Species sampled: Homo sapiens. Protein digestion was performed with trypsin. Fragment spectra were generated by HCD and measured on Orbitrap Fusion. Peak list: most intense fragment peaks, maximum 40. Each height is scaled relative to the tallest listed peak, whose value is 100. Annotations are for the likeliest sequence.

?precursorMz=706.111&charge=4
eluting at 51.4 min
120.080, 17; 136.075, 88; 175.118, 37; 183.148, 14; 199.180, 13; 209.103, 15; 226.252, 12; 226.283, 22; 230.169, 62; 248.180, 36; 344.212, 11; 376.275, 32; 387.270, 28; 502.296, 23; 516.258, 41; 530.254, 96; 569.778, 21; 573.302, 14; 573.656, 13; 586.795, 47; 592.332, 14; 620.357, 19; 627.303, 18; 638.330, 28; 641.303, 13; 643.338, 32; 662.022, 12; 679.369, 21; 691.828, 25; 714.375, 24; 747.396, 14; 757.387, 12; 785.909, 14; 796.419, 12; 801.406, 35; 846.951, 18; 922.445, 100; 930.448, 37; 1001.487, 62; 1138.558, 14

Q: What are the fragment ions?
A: 175.118 -> y1, 387.270 -> y3, 502.296 -> y4, 714.375 -> y6, 801.406 -> y7, 930.448 -> y8, 1001.487 -> y9, 1138.558 -> y10, 569.778 -> y10 2+, 344.212 -> b1, 592.332 -> b3, 922.445 -> b7, 530.254 -> b8 2+, 586.795 -> b9 2+, 643.338 -> b10 2+, 757.387 -> b12 2+, 785.909 -> b13 2+, 209.103 -> int HA, 120.080 -> immonium F, 230.169 -> intact tag

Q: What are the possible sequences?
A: (tmt)-NFTSAGDHIIIDGLHAESPDDLVR
How sure: 99%

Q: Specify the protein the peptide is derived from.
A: Mitochondrial intermediate peptidase (MIPEP, Q99797), residues 241 to 264.

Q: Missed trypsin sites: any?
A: None were missed.

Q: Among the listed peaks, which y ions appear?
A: y1, y3, y4, y6, y7, y8, y9 and y10.

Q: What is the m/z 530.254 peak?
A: m/z 530.254 is labelled b8 2+, which refers to the first 8 residues (NFTSAGDH), charge 2+.